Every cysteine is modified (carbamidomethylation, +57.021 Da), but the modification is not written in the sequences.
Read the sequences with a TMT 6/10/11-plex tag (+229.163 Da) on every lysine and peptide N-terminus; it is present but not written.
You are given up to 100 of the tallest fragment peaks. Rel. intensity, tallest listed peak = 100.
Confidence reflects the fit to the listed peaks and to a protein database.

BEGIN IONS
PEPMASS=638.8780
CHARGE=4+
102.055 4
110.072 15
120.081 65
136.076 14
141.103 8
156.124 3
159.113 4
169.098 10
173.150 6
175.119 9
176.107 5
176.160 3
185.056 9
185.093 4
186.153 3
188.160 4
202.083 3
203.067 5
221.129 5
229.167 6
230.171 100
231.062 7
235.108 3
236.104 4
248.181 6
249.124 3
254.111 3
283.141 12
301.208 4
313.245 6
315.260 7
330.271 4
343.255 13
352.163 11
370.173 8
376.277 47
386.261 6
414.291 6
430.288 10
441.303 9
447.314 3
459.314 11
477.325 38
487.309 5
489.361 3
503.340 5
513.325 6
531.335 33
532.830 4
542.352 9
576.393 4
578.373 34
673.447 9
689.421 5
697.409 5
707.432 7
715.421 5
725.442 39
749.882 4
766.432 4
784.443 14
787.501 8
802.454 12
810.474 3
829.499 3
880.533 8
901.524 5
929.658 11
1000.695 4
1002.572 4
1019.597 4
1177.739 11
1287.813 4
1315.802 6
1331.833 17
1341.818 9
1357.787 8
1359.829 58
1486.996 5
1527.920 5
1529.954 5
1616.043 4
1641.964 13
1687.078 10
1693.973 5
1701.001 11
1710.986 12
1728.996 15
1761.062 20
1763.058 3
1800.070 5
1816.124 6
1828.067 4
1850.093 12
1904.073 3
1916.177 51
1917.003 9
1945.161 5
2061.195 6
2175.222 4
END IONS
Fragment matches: 376.277 -> y1 | 477.325 -> y2 | 578.373 -> y3 | 725.442 -> y4 | 343.255 -> b1 | 430.288 -> b2 | 531.335 -> b3 | 715.421 -> b5 | 802.454 -> b6 | 901.524 -> b7 | 1002.572 -> b8 | 1359.829 -> b9 | 1527.920 -> b11 | 1641.964 -> b12 | 1728.996 -> b13 | 1828.067 -> b14 | 459.314 -> y2-H2O | 707.432 -> y4-H2O | 513.325 -> b3-H2O | 697.409 -> b5-H2O | 784.443 -> b6-H2O | 1341.818 -> b9-H2O | 1710.986 -> b13-H2O | 315.260 -> a1 | 503.340 -> a3 | 1331.833 -> a9 | 1701.001 -> a13 | 1800.070 -> a14 | 141.103 -> internal-PA-CO | 169.098 -> internal-PA | 185.093 -> internal-PS | 202.083 -> internal-NS | 221.129 -> internal-FT-CO | 249.124 -> internal-FT | 283.141 -> internal-PAN | 370.173 -> internal-PANS | 829.499 -> internal-PSSVTK | 120.081 -> imm F | 230.171 -> tag ion
Match: LSTPSSVTKPANSVFTTK 0.99
Modifications: only the fixed ones
Theoretical neutral mass: 2551.4830 Da
Precursor error: -0.0 ppm
From protein: Zinc finger CCCH-type antiviral protein 1 (ZC3HAV1, Q7Z2W4)
Organism: Homo sapiens
Measured neutral mass: 2551.483 Da
Order taken from the database: P4-S5, P10-A11

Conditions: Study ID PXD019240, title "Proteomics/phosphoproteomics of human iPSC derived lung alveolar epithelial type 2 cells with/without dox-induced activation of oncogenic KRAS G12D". Taxonomy: Homo sapiens. The sample: strain: iPSC line with NKX2-1 GFP and SFTPC tdTomato reporters; material: iPSC-derived alveolar epithelial type 2 cells; genotype: doxycycline-inducible KRAS G12D in AAVS1; extract: whole proteome; tmt mix: doxycycline vs vehicle. Cleaved with trypsin. The mass spectrometer was Q Exactive HF-X. Processing: isotope clusters collapsed and converted to charge 1; other peaks left as measured.